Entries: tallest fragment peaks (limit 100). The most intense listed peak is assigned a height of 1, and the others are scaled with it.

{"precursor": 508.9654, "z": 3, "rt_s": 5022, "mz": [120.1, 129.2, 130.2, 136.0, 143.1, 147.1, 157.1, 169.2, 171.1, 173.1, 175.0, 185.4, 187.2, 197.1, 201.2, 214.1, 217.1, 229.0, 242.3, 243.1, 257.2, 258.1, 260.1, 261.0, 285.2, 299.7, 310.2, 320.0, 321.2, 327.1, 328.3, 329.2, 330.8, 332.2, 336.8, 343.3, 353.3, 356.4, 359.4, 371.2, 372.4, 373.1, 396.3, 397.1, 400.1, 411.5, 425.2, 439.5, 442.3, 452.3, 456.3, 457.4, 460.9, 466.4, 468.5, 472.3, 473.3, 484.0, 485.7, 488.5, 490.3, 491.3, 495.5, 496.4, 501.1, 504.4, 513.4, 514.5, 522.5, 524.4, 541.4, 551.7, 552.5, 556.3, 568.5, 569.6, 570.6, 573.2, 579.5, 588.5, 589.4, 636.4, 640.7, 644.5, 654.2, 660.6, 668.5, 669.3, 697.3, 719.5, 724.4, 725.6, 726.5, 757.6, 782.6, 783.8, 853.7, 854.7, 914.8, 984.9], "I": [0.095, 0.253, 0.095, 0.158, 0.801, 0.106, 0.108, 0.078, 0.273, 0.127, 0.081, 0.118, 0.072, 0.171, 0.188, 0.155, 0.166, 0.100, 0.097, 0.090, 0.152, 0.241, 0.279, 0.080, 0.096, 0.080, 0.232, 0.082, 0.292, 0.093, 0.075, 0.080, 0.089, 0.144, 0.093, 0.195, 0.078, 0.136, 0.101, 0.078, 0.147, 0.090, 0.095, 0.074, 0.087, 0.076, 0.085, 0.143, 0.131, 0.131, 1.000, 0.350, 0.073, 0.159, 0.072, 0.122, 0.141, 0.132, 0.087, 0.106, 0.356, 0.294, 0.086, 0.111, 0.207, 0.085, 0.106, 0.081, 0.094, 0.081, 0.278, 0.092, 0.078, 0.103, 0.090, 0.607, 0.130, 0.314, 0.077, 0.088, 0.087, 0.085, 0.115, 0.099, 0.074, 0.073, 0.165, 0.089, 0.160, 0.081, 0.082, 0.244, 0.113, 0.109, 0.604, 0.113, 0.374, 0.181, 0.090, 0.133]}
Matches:
- AVAEGLMAGGVLPVIK	near certain, 99%
PTMs: none | Chemical formula: C69H121N17O19S | Precursor mass error: -0.1 ppm | Share of listed intensity explained: 41% | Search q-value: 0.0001 | Observed mass: 1523.874 Da
Ions assigned: 147.1 = y1 | 260.1 = y2 | 359.4 = y3 | 456.3 = y4 | 569.6 = y5 | 668.5 = y6 | 725.6 = y7 | 782.6 = y8 | 853.7 = y9 | 171.1 = b2 | 371.2 = b4 | 541.4 = b6 | 372.4 = b8++ | 129.2 = y1-H2O | 353.3 = b4-H2O | 143.1 = a2 | 214.1 = a3 | 242.3 = b3 or y2-H2O | 457.4 = y4 isotope | 570.6 = y5 isotope | 726.5 = y7 isotope | 854.7 = y9 isotope

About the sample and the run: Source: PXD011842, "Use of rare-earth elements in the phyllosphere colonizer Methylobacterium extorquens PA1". The sample derives from Methylorubrum extorquens PA1. Experimental condition: strain: PA1; material: bacterial cells. Protein digestion was performed with trypsin. The peptide ions were fragmented by HCD; the mass spectrometer was Orbitrap Fusion. The fragment scans are low resolution (about ±0.5 m/z).